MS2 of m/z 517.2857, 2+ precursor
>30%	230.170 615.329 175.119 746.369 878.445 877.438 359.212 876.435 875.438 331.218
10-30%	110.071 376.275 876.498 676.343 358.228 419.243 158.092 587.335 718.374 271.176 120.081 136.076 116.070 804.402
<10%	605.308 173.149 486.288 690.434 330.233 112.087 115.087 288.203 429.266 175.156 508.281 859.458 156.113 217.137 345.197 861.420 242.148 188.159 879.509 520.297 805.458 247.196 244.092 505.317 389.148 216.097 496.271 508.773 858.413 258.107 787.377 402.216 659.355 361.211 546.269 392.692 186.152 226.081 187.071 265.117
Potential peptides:
1) (+229.16)-QAGEMIR - very strong
Molecular formula: C40[13C]4H77N12[15N]O13S
Precursor mass error: -2.0 ppm
Matched intensity: 49%
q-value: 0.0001
Protein's organism: Mus musculus
Peak identities: 175.119 is y1; 288.203 is y2; 419.243 is y3; 605.308 is y5; 676.343 is y6; 358.228 is b1; 429.266 is b2; 486.288 is b3; 615.329 is b4; 746.369 is b5; 859.458 is b6; 158.092 is y1-NH3; 271.176 is y2-NH3; 402.216 is y3-NH3; 330.233 is a1; 587.335 is a4; 718.374 is a5; 508.281 is parent-H2O²⁺; 508.773 is parent-NH3²⁺; 258.107 is AGE internal; 389.148 is AGEM internal; 112.087 is imm R-NH3; 230.170 is intact tag

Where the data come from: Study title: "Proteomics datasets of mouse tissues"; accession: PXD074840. Origin (species): Mus musculus. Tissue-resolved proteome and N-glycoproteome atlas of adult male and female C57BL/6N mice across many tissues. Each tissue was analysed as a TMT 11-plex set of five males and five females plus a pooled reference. Conditions of this sample: strain: C57BL/6N; sex: male and female mixed in TMT set. enzyme=trypsin. The peptide ions were fragmented by HCD; the mass spectrometer was Orbitrap Exploris 240.